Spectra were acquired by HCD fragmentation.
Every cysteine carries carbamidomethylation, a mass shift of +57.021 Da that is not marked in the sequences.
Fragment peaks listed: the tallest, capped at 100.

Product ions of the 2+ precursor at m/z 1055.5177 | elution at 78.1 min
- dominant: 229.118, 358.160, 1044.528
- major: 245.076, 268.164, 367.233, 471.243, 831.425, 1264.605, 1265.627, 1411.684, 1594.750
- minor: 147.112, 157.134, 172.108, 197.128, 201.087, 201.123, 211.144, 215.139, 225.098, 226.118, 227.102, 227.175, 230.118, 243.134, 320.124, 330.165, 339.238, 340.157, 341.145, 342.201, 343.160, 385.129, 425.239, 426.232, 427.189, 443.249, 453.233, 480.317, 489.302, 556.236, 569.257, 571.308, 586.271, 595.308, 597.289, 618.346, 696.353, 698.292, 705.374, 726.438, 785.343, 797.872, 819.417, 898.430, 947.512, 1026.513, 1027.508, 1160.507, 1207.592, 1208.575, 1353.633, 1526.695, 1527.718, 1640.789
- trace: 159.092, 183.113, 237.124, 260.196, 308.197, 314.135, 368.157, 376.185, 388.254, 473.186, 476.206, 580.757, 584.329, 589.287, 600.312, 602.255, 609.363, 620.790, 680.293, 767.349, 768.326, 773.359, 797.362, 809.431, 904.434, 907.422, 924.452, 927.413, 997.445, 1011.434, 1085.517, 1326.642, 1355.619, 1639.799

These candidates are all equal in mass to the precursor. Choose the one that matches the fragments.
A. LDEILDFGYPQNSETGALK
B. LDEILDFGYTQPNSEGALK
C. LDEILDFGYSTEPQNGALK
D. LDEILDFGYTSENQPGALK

Answer: A (LDEILDFGYPQNSETGALK).

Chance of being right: 99%
Annotation: y1 at 147.112, a2 at 201.123, internal-EI-CO at 215.139, internal-PQ at 226.118, internal-IL at 227.175, b2 at 229.118, internal-EI at 243.134, internal-DE at 245.076, y2 at 260.196, internal-DFG at 320.124, a3 at 330.165, internal-ILD at 342.201, b3 at 358.160, internal-FGY at 368.157, internal-LDF at 376.185, y4 at 388.254, a4 at 443.249, b4-H2O at 453.233, b4 at 471.243, y5 at 489.302, internal-PQNSE at 556.236, b5 at 584.329, y6 at 618.346, y7 at 705.374, y8 at 819.417, y10-H2O at 1026.513, y10-NH3 at 1027.508, y10 at 1044.528, y11 at 1207.592, y12 at 1264.605, y13 at 1411.684, y14 at 1526.695, y15 at 1639.799